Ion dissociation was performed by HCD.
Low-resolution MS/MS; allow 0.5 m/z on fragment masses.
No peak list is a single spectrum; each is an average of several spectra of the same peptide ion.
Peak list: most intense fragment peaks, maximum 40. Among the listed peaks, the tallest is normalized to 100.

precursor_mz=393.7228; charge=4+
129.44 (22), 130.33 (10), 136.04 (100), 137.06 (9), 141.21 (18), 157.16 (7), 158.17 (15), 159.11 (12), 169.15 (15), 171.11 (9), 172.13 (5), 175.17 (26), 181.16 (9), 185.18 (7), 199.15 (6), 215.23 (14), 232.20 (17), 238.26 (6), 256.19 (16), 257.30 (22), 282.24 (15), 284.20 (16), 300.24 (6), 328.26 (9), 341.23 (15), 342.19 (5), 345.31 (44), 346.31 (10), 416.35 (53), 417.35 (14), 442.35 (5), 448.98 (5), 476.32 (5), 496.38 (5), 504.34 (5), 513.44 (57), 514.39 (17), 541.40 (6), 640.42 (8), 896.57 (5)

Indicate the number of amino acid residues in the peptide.
Residue count: 14.

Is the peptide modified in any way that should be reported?
No, none to report.

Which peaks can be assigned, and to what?
175.17 y1 +R, 232.20 y2 +G, 345.31 y3 +L, 416.35 y4 +A, 513.44 y5 +P, 257.30 b2 +KK, 129.44 b2++, 896.57 b8, 448.98 b8++, 157.16 y1-H2O, 158.17 y1-NH3, 215.23 y2-NH3, 328.26 y3-NH3, 496.38 y5-NH3, 136.04 imm. Y, 417.35 y4 13C, 514.39 y5 13C

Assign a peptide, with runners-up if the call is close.
KKPTTPWGYPALGR [firm, 99%]

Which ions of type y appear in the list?
y1, y2, y3, y4 and y5.

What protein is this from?
Large ribosomal subunit protein uL2cz/uL2cy (rpl2-A, P17788), residues 242 to 255.

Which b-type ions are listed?
b2 and b8.

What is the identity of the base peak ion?
Identity of m/z 136.04: imm. Y - the immonium ion of tyrosine.